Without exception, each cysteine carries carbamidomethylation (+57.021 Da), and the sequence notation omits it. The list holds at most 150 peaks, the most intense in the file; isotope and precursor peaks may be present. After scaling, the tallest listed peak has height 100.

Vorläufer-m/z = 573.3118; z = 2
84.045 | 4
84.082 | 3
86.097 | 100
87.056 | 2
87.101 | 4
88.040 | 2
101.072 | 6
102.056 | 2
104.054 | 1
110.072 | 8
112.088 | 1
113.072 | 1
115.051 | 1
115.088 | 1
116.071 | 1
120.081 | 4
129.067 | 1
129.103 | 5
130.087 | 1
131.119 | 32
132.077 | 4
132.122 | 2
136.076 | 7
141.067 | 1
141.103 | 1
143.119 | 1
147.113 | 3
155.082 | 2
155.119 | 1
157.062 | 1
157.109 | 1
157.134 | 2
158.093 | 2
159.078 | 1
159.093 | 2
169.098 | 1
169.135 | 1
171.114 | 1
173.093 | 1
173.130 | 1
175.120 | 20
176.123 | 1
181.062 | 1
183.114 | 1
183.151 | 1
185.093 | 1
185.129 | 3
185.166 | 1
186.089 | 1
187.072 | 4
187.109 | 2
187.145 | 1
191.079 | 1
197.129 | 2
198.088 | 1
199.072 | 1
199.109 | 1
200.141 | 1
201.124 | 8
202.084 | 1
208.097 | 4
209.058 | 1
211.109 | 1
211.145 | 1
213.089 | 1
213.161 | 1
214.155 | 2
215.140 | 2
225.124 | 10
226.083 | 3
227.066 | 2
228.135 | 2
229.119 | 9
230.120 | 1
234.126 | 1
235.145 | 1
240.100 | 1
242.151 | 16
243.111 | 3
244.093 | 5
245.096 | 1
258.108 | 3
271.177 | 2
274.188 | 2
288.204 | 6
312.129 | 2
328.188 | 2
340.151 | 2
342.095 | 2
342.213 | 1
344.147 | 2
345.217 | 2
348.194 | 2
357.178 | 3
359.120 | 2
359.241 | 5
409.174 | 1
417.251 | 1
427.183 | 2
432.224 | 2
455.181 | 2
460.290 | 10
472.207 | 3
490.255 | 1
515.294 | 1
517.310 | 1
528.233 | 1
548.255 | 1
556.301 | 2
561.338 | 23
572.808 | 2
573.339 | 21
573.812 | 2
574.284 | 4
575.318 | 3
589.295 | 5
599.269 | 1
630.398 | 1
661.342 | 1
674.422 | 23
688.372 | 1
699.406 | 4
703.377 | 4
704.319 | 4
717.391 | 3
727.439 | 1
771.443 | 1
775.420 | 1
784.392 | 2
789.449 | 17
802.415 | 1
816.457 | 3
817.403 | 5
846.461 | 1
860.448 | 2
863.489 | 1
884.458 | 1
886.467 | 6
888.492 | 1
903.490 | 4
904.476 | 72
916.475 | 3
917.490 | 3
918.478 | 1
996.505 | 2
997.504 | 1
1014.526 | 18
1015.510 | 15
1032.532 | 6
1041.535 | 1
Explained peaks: y1+ +R at 175.120 | y2+ +I at 288.204 | y3+ +A at 359.241 | y4+ +T at 460.290 | y5+ +T at 561.338 | y6+ +L at 674.422 | y7+ +D at 789.449 | y8+ +D at 904.476 | y9+ +Q at 1032.532 | b2+ +LQ at 242.151 | b3+ +D at 357.178 | b4+ +D at 472.207 | y1-H2O+ at 157.109 | y1-NH3+ at 158.093 | y2-NH3+ at 271.177 | y3-NH3+ at 342.213 | y7-H2O+ at 771.443 | y8-H2O+ at 886.467 | y9-H2O+ at 1014.526 | y9-NH3+ at 1015.510 | b2-NH3+ at 225.124 | b3-NH3+ at 340.151 | b4-NH3+ at 455.181 | a2+ at 214.155 | internal TA-H2O at 155.082 | internal AI-CO at 157.134 | internal TA at 173.093 | internal AI at 185.129 | internal LT-CO at 187.145 | internal LT-H2O at 197.129 | internal DL-CO at 201.124 | internal LT at 215.140 | internal DL at 229.119 | internal QD at 244.093 | internal DDL at 344.147 | internal QDD at 359.120 | imm(Q-NH3) at 84.045 | imm(L/I) at 86.097 | imm(D) at 88.040 | imm(Q) at 101.072 | imm(R-NH3) at 112.088 | imm(L/I) iso1 at 87.101 | y1+ iso1 at 176.123 | internal DL iso1 at 230.120 | internal QD iso1 at 245.096
Peptide: LQDDLTTAIR [99%]
Modified residues: none; Monoisotopic mass: 1144.6088 Da; Precursor error: +0.2 ppm; Matched intensity: 64%; Backbone bonds with an ion: 9 of 9; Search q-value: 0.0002; Source protein: Yqey-like protein (SRIMR7_17855, A0ABY3Z136); Location: 8-17

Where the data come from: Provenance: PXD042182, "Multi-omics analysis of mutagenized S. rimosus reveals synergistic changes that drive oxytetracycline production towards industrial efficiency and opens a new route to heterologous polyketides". The sample was obtained from Streptomyces rimosus subsp. rimosus. Sample details: material: cells. Protein digestion was performed with trypsin. Instrument for these spectra: Q Exactive HF. The peak lists were processed by MaxQuant, which moves fragments of known charge to their 1+ m/z.